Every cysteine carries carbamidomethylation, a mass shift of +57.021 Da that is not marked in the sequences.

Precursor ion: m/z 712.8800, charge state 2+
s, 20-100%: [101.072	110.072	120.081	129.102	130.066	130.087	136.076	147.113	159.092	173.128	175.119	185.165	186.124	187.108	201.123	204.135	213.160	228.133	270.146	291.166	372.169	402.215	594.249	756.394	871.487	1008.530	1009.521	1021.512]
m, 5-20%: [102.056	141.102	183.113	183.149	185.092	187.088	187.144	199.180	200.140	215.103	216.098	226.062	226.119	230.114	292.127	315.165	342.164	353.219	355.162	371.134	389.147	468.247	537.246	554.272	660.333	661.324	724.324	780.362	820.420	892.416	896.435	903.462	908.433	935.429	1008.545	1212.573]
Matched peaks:
mz,ion
147.113,y1
204.135,y2
291.166,y3
871.487,y8
1008.545,y9
270.146,b2
554.272,b4
780.362,b6
908.433,b7
1021.512,b8
129.102,y1-H2O
130.087,y1-NH3
186.124,y2-H2O
187.108,y2-NH3
537.246,b4-NH3
355.162,int(PEQ)
468.247,int(PEQL)
101.072,imm(Q)
102.056,imm(E)
110.072,imm(H)
120.081,imm(F)
Top candidate: [Formyl]-QLFHPEQLISGK, probability 90%
Mods: formylation on the N-terminus
Elemental formula: C65H101N17O19
Precursor mass error: -0.4 ppm
Intensity explained: 44%
Cleavages seen: 9 of 11
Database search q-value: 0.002
Protein match: Tubulin alpha chain (TB927.1.2340, Q4GYY5)
Position in protein: 85-96
Protein's organism: Trypanosoma brucei
Measured neutral mass: 1423.745 Da
Order taken from the database: Q1-L2, P5-E6

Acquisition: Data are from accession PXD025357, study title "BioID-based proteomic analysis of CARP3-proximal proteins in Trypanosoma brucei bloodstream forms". Source species: Trypanosoma brucei. Sample conditions: material: cells; time: bloodstream form. Digestion enzyme: trypsin. Run on Q Exactive. Note that fragments of known charge are reported as if singly charged.